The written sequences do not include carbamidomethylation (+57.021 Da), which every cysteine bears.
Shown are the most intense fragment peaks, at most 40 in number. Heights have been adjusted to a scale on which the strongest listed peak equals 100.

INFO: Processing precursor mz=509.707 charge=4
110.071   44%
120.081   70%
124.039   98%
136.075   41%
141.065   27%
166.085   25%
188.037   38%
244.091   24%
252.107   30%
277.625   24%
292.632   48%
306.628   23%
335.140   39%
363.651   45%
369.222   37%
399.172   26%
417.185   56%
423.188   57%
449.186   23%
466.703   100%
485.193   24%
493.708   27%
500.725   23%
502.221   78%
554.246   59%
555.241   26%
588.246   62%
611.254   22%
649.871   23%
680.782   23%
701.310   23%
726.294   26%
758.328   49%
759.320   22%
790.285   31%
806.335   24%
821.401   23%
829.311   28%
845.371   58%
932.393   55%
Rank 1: GM(ox)GGHGYGGAGDASSGFHGGHF
Match probability: 99%
Competing matches: n/a
Mods: oxidation on M2 | Calculated monoisotopic mass: 2034.8027 Da | Share of listed intensity explained: 67% | Bond coverage: 12 of 21 | Stretches of unproven order: G1-M2, G3-Y7, G11-D12, G19-H21
Annotated peaks:
110.071 Imm-H
120.081 Imm-F
136.075 Imm-Y
141.065 b2-CH4SO
166.085 y1
244.091 AGD internal
252.107 GGH internal
277.625 y5++
399.172 y4-H2O
417.185 y4
423.188 y8++
449.186 b6-CH4SO
466.703 y9++
493.708 p-CH4SO++++
502.221 y10++
554.246 y5
588.246 y12++
611.254 y20+++
680.782 y15++
701.310 y6
726.294 b9-CH4SO
758.328 y7
790.285 b9
845.371 y8
932.393 y9

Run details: Sample organism: Homo sapiens. MS/MS fragmentation: HCD.